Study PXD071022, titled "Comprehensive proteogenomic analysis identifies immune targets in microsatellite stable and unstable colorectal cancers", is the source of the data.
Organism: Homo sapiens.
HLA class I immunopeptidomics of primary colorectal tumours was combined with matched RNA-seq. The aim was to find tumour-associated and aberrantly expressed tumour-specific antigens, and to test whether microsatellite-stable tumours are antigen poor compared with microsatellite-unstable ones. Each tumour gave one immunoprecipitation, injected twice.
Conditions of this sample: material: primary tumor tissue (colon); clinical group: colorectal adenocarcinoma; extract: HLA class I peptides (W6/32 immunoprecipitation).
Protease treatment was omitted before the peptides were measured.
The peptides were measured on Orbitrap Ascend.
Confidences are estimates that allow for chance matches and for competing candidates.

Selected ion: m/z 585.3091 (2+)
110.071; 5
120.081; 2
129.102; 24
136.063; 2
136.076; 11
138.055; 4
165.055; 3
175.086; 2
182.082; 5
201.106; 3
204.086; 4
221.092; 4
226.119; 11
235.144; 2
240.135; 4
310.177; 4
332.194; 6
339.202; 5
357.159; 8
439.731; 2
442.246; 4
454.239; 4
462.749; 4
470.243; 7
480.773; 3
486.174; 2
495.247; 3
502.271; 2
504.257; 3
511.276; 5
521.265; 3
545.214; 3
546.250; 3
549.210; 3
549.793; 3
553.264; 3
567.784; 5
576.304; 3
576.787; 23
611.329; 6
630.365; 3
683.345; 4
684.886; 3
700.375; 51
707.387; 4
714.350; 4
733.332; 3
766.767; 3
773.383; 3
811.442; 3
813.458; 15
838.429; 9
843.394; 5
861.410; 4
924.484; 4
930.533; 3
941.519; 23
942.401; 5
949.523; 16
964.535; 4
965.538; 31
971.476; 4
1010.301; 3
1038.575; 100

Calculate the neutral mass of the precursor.
Evaluating 2 × (m/z − 1.00728) gives 1168.604 Da.

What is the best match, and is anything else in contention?
MPQIPRDNKA
Chance of being right: 0.99

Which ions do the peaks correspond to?
m/z 201.106: a2
m/z 226.119: int PQ
m/z 332.194: y3
m/z 339.202: int PQI
m/z 357.159: b3
m/z 442.246: a4
m/z 462.749: y8-NH3++
m/z 470.243: b4
m/z 511.276: y9-NH3++
m/z 576.304: p-H2O++
m/z 611.329: int PRDNK
m/z 683.345: y6-NH3
m/z 700.375: y6
m/z 707.387: int PQIPRD
m/z 813.458: y7
m/z 838.429: b7
m/z 924.484: y8-NH3
m/z 941.519: y8
m/z 1038.575: y9